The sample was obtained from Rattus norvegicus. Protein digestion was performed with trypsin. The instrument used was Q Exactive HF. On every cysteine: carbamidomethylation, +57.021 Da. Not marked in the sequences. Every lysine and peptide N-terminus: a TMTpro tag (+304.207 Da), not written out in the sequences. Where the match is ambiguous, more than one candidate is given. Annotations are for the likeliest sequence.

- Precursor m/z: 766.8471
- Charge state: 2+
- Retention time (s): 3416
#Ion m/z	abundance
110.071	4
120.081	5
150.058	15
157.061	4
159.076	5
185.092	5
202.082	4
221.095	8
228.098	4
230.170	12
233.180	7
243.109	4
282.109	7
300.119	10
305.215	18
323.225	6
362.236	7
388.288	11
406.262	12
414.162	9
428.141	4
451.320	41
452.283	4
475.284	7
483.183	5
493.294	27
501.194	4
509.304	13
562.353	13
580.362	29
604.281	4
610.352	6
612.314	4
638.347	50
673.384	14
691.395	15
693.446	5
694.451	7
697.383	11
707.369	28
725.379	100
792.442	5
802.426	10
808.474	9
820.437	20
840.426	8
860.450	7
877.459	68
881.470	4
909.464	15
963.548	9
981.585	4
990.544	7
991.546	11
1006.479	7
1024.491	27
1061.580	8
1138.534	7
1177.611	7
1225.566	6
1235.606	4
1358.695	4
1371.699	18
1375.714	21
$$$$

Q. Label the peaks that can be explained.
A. 150.058 y1 | 221.095 y2 | 362.236 b1 | 509.304 b2 | 638.347 b3 | 725.379 b4 | 909.464 b6 | 1024.491 b7 | 1138.534 b8 | 1225.566 b9 | 707.369 b4-H2O | 1006.479 b7-H2O | 610.352 a3 | 697.383 a4 | 881.470 a6 | 282.109 internal PSD-H2O | 300.119 internal PSD | 414.162 internal PSDN | 501.194 internal PSDNS | 120.081 imm. F | 305.215 tag ion

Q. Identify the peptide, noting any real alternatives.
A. GFESPSDNSSAM - 99%

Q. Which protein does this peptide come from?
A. Actin-related protein 2/3 complex subunit 5 (Arpc5, Q4KLF8), residues 113 to 124; number of other genes with the same peptide: 1.